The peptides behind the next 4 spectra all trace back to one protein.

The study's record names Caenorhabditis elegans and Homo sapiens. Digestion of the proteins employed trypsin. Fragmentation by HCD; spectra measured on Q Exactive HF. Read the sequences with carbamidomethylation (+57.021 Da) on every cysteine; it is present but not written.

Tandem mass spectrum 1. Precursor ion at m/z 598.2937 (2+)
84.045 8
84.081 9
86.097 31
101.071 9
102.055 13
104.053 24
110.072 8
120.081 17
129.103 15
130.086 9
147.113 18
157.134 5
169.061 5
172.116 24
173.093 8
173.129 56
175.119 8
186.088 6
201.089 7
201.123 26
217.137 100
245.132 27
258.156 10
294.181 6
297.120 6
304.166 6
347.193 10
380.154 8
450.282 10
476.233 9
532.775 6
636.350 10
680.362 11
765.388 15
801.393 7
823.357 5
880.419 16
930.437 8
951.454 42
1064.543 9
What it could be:
#1 MLADEADRFK [0.99]
Assigned peaks:
- y1, 147.113
- y2, 294.181
- y3, 450.282
- y5, 636.350
- y6, 765.388
- y7, 880.419
- y8, 951.454
- y8²⁺, 476.233
- y9, 1064.543
- y9²⁺, 532.775
- b2, 245.132
- y1-H2O, 129.103
- y1-NH3, 130.086
- a2, 217.137
- internal-EA-CO, 173.093
- internal-EA, 201.089
- imm(E-H2O), 84.045
- imm(K-NH3), 84.081
- imm(L/I), 86.097
- imm(E), 102.055
- imm(M), 104.053
- imm(F), 120.081

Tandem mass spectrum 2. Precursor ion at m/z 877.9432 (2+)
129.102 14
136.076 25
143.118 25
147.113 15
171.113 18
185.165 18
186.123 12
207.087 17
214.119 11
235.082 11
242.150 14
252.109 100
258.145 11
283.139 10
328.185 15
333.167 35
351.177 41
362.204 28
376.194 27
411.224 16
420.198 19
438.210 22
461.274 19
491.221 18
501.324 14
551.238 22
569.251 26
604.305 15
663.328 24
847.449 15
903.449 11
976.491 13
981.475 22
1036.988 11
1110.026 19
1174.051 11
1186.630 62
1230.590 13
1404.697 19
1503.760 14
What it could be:
#1 HNVSMPIEAISDVSQK [0.99]
Assigned peaks:
- y1, 147.113
- y3, 362.204
- y4, 461.274
- y6, 663.328
- y8, 847.449
- y9, 976.491
- y11, 1186.630
- y13, 1404.697
- y14, 1503.760
- b2, 252.109
- b3, 351.177
- b4, 438.210
- b5, 569.251
- y1-H2O, 129.102
- y2-NH3, 258.145
- b2-NH3, 235.082
- b3-H2O, 333.167
- b4-H2O, 420.198
- b5-H2O, 551.238
- internal-NV-CO, 186.123
- internal-NV, 214.119
- internal-PIEA, 411.224

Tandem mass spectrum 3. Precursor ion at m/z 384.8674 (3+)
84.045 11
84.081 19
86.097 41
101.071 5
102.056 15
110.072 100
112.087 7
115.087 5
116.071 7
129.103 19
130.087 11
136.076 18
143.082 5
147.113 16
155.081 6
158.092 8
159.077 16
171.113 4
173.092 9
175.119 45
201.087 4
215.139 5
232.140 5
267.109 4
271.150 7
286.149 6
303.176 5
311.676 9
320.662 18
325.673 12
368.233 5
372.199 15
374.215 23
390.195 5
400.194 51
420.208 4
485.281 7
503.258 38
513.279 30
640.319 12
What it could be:
#1 RNEIHEAQR [0.99]
Assigned peaks:
- y1, 175.119
- y2, 303.176
- y3, 374.215
- y4, 503.258
- y5, 640.319
- y5²⁺, 320.662
- b2, 271.150
- b3, 400.194
- b4, 513.279
- b5²⁺, 325.673
- b6²⁺, 390.195
- y1-NH3, 158.092
- y2-NH3, 286.149
- a3, 372.199
- a4, 485.281
- internal-EA-CO, 173.092
- internal-EA, 201.087
- internal-HE, 267.109
- imm(E-H2O), 84.045
- imm(L/I), 86.097
- imm(Q), 101.071
- imm(E), 102.056
- imm(H), 110.072
- imm(R-NH3), 112.087

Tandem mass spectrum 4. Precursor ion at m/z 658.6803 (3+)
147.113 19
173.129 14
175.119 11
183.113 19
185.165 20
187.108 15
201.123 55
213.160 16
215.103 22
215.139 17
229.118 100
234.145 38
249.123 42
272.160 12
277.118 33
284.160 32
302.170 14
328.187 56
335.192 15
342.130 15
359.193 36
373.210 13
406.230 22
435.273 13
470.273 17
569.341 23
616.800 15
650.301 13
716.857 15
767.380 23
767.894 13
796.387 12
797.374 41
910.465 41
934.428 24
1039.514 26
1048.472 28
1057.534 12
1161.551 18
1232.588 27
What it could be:
#1 IDVLTSIALNHFEDATSK [0.99]
Assigned peaks:
- y1, 147.113
- y2, 234.145
- y3, 335.192
- y4, 406.230
- y6, 650.301
- y7, 797.374
- y8, 934.428
- y9, 1048.472
- y10, 1161.551
- y11, 1232.588
- y11²⁺, 616.800
- y13²⁺, 716.857
- y14²⁺, 767.380
- b2, 229.118
- b3, 328.187
- a2, 201.123
- internal-VL-CO, 185.165
- internal-DV-CO, 187.108
- internal-VL, 213.160
- internal-DV, 215.103
- internal-LT, 215.139
- internal-FE-CO, 249.123
- internal-SIA, 272.160
- internal-FE, 277.118
- internal-LTS-H2O, 284.160
- internal-LTS, 302.170
- internal-TSIA, 373.210

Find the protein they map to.
Protein containing ALS2cr12 (ALS2CR12) signature (B0507.8, Q22882, Caenorhabditis elegans).

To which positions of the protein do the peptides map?
MLADEADRFK (49-58), IDVLTSIALNHFEDATSK (94-111), RNEIHEAQR (167-175), HNVSMPIEAISDVSQK (376-391).

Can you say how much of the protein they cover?
Residues covered: 53; residues in the protein: 396; coverage: 13%.